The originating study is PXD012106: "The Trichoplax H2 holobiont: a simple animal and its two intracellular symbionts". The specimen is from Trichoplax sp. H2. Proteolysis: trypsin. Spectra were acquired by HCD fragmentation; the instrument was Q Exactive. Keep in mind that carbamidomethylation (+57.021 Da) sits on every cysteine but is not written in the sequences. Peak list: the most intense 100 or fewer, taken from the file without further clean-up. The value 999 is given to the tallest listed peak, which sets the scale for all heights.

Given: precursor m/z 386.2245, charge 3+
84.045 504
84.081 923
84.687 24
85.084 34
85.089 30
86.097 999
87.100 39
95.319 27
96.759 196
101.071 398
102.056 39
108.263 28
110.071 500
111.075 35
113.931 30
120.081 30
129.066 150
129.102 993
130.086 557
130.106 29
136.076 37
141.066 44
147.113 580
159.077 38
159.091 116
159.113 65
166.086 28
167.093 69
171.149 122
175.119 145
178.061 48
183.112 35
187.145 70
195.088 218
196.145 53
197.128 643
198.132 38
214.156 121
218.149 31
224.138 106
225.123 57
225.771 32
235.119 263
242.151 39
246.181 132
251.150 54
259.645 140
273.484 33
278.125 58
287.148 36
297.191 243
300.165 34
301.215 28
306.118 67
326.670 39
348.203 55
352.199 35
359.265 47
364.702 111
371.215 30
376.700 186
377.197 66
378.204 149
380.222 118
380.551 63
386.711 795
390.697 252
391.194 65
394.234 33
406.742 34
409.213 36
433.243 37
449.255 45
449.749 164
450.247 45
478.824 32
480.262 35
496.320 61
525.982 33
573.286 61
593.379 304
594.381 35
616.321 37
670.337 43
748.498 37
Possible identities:
#1 QLQGHPHIVK | 0.99
Modified residues: none
Elemental formula: C52H85N17O13
Calculated mass: 1155.6513 Da
Bond coverage: 7 of 9
Protein: Protein kinase domain-containing protein (TRIADDRAFT_57838, B3S1P7)
Annotated peaks:
86.10	Imm-L/I
129.10	y1-H2O
84.08	Imm-K-NH3
147.11	y1
130.09	y1-NH3
84.05	Imm-Q-NH3
110.07	Imm-H
101.07	a1
593.38	y5
235.12	internal-HP
390.70	b7-H2O++
297.19	y5++
195.09	internal-GH
449.75	y8-NH3++
246.18	y2
214.16	a2
380.22	precursor-H2O+++
224.14	b2-H2O
167.09	internal-GH-CO
391.19	b7-NH3++
380.55	precursor-NH3+++
496.32	y4
225.12	b2-NH3
348.20	internal-PHI
251.15	internal-HI
359.27	y3
450.25	y8-NH3++ 13C
242.15	b2
87.10	Imm-L/I 13C
409.21	b4-H2O
111.08	Imm-H 13C
352.20	b3-H2O
594.38	y5 13C
85.08	Imm-K-NH3 13C
394.23	y7++
130.11	y1-H2O 13C